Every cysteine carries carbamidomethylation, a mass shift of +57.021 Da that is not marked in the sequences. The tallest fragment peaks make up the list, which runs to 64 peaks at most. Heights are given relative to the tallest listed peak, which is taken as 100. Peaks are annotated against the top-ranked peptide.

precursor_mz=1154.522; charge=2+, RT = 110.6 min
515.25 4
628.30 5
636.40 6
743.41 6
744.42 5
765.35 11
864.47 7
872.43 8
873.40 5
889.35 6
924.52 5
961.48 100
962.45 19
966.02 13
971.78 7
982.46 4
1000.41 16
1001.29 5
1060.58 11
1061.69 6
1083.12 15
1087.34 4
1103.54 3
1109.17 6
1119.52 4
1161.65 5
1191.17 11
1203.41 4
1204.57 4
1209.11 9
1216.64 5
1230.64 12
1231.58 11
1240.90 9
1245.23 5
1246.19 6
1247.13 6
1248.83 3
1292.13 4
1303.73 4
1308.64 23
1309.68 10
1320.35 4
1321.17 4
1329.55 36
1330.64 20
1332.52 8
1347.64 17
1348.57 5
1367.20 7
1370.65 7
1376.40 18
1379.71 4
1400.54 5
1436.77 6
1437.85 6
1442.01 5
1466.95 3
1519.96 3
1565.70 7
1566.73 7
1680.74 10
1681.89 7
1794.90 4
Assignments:
636.40,y5
765.35,y6
864.47,y7
961.48,y8
1060.58,y9
1161.65,y10
1308.64,y11
1436.77,y12
1565.70,y13
1680.74,y14
966.02,y16++
1083.12,y18++
515.25,b4
628.30,b5
743.41,b6
872.43,b7
1000.41,b8
1347.64,b11
982.46,b8-H2O
1230.64,b10-H2O
1329.55,b11-H2O
1119.52,a9
873.40,b7 13C
962.45,y8 13C
1001.29,b8 13C
1061.69,y9 13C
1231.58,b10-H2O 13C
1309.68,y11 13C
1330.64,b11-H2O 13C
1348.57,b11 13C
1437.85,y12 13C
1566.73,y13 13C
1681.89,y14 13C
Proposed peptides:
* [+27.9949]-DSFHLDEQFTVPVEMMQAR [probable]
Modifications: formylation on the N-terminus | Chemical formula: C100H150N26O33S2 | Calculated monoisotopic mass: 2307.0300 Da | Matched intensity: 71% | Bond coverage: 13 of 18 | Protein's organism: Homo sapiens | Precursor neutral mass: 2307.029 Da

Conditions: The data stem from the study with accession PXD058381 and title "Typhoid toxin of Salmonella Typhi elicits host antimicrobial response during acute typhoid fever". The sample comes from Homo sapiens. Sample details: material: blood plasma, immunodepleted of 14 abundant proteins. Digestion protease: trypsin. The spectra come from LTQ Orbitrap Elite, and fragmentation was by CID. The fragment scans are low resolution (about ±0.5 m/z).